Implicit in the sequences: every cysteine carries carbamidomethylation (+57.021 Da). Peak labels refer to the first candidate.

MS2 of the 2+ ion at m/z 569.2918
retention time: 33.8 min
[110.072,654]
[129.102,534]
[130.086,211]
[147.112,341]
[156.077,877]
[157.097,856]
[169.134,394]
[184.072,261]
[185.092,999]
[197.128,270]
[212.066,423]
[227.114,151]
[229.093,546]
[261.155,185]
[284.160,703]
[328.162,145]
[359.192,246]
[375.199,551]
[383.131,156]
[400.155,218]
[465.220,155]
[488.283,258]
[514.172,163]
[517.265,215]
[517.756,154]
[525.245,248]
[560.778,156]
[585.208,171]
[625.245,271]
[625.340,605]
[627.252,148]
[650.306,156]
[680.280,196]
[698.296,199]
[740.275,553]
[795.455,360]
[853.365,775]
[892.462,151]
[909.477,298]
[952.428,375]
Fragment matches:
147.11,y1 +K
261.16,y2 +N
375.20,y3 +N
488.28,y4 +I
625.34,y5 +H
795.46,y7 +GI
229.09,b2 +NN
400.16,b4 +NG
650.31,b6 +IH
129.10,y1-H2O
130.09,y1-NH3
892.46,y8-NH3
212.07,b2-NH3
383.13,b4-NH3
560.78,prec-NH3^2
110.07,H immonium
Candidate peptides:
  NNNGIHINNK | 0.99
Formula: C46H76N18O16
Precursor error: +0.3 ppm
Bonds covered: 8 of 9
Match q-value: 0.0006
Specificity: one end was not made by the enzyme

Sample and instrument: Protease: trypsin. Peptides were fragmented with HCD.